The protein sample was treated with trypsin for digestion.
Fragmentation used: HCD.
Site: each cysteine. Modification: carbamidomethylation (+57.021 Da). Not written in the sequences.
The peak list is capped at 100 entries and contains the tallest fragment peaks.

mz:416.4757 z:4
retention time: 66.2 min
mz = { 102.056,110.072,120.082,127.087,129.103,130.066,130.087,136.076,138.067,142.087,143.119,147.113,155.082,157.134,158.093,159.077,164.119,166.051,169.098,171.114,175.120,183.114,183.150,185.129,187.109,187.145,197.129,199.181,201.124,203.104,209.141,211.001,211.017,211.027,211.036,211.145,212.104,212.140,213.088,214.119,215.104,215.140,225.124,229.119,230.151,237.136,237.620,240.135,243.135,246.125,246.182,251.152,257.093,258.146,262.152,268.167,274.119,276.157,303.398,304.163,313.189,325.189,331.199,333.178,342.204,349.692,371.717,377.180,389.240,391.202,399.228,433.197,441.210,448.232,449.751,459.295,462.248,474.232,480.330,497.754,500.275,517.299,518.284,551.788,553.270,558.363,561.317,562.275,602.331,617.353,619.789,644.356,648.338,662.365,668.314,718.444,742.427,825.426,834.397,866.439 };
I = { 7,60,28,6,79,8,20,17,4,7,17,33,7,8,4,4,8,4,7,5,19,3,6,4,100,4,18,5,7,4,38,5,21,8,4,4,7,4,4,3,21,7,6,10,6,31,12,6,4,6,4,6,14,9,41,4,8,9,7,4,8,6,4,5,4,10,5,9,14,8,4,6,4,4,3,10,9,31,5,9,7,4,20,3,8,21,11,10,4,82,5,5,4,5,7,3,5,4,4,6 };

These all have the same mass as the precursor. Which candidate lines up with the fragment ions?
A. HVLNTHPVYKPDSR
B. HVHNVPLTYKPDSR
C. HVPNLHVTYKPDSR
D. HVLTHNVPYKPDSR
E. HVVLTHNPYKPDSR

HVPNLHVTYKPDSR, candidate C. Number of matched b and y ions: 8 for A, 10 for B, 14 for C, 8 for D and 8 for E.

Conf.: confident
Annotated peaks: 175.120: y1, 262.152: y2, 377.180: y3, 474.232: y4, 237.620: y4^2, 602.331: y5, 866.439: y7, 551.788: y9^2, 333.178: y11^4, 237.136: b2, 448.232: b4, 561.317: b5, 349.692: b6^2, 399.228: b7^2, 449.751: b8^2, 158.093: y1-NH3, 209.141: a2, 325.189: int PNL, 462.248: int PNLH, 662.365: int PNLHVT, 110.072: imm H, 136.076: imm Y